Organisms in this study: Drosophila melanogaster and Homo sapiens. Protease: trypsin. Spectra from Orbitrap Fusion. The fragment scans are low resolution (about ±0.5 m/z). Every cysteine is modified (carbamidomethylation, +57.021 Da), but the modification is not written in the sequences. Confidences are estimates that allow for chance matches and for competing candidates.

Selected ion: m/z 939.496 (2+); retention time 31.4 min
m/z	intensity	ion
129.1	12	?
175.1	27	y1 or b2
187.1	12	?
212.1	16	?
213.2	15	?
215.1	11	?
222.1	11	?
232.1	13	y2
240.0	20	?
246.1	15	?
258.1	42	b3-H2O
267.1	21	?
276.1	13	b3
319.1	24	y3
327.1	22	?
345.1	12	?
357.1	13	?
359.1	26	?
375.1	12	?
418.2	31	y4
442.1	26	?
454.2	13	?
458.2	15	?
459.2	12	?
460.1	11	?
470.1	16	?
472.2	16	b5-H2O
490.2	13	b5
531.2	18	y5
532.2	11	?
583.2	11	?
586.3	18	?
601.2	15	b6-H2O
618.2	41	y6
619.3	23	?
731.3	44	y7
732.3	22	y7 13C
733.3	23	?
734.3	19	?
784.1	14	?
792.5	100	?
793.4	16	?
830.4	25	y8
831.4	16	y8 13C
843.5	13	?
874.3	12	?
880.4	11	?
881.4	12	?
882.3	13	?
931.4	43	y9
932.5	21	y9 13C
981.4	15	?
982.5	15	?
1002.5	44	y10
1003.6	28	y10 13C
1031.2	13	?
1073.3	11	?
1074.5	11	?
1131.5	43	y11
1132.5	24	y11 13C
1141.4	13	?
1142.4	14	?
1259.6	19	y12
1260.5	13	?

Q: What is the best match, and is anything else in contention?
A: SSTLTEQEATVLSIVSGR (99%)

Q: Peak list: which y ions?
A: y2, y3, y4, y5, y6, y7, y8, y9, y10, y11 and y12.